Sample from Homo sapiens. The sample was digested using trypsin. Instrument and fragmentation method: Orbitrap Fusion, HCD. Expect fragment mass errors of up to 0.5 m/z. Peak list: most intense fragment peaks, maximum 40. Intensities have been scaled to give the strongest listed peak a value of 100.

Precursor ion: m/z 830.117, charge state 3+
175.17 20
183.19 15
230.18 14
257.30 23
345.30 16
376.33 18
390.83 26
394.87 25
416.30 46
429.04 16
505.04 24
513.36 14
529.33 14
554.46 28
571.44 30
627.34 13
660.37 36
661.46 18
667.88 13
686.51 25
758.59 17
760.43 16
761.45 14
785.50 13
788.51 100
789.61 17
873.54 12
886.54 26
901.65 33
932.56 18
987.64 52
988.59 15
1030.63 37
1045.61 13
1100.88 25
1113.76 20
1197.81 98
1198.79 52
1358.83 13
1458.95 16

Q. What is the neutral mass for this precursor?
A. 2487.329 Da, which is the difference m/z − 1.00728 multiplied by 3.

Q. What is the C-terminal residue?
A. Arginine, symbol R.

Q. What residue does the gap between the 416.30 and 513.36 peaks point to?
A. They sit 97.06 apart, and that matches proline (P) (residue mass 97.05).

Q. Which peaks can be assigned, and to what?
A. y1 at 175.17; b1 at 345.30; b5++ at 394.87; b2 at 416.30; b3 at 513.36; y5-NH3 at 554.46; y5 at 571.44; b4 at 660.37; b4 M+1 at 661.46; y6 at 686.51; y7 at 785.50; b5 at 788.51; b5 M+1 at 789.61; a6 at 873.54; y8 at 886.54; b6 at 901.65; y9 at 987.64; b7 at 1030.63; y10 or b18++ at 1100.88; y11 at 1197.81; y11 M+1 at 1198.79; y13 at 1458.95

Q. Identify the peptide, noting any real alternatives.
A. [TMT6plex]-DAPFQLETC[Carbamidomethyl]PLTTVDALVLR
How sure: 99%

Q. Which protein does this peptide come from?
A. Transmembrane protein 161A (TMEM161A, Q9NX61), residues 79 to 98.

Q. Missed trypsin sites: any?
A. It has none.